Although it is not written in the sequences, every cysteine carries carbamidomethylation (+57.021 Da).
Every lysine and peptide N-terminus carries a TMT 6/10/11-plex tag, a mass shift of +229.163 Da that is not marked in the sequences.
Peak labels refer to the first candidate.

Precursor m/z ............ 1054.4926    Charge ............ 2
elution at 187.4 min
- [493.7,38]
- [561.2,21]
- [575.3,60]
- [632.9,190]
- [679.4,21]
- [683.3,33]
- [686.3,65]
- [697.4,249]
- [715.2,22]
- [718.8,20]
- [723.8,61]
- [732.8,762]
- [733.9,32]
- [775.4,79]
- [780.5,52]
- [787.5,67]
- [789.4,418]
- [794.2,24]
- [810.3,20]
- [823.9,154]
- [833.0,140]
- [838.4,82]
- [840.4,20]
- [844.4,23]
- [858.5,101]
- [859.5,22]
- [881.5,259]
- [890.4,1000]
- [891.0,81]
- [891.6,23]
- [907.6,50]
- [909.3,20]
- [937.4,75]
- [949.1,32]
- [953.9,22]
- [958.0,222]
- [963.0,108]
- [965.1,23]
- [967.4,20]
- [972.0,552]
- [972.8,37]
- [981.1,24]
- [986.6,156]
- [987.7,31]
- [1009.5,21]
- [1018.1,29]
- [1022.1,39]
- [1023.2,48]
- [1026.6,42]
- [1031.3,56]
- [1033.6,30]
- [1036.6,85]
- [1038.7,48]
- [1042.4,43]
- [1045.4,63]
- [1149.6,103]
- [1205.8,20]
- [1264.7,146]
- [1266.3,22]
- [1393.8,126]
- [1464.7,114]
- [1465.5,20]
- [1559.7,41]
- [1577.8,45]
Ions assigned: y6 715.2, y7 +E 844.4, b4 686.3, b5 +T 787.5, b6 +A 858.5, b7 +Q 986.6, b8 +Y 1149.6, b9 +D 1264.7, b9++ 632.9, b10 +E 1393.8, b11 +A 1464.7, b11++ 732.8, b12 +I 1577.8, b12++ 789.4, b13++ +S 833.0, b14++ +D 890.4, b15++ +Y 972.0, b6-H2O 840.4, b13-H2O++ 823.9, b14-H2O++ 881.5, b15-H2O++ 963.0, y6-H2O or b10++ 697.4, b6 isotope 859.5, b7 isotope 987.7, b11 isotope 1465.5
Proposed sequence: AFTHTAQYDEAISDYF, 99%
Mods: only the fixed ones | Molecular formula: C94[13C]4H135N20[15N]O31 | Calculated mass: 2106.9737 Da | Mass error: -1.5 ppm | Matched intensity: 74% | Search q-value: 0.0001 | Order not fixed by the main ion series: A1-H4

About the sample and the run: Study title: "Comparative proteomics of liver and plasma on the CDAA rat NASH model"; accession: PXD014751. In terms of species, the sample is from Rattus norvegicus. Sample conditions: strain: Han Wistar (RjHan:WI); time: 12 weeks on diet; diet: CDAA and CSAA animals mixed in one TMT plex. The sample was digested using trypsin. The measurements used Orbitrap Fusion Lumos as the mass spectrometer and CID for fragmentation. Fragment tolerance: 0.5 m/z.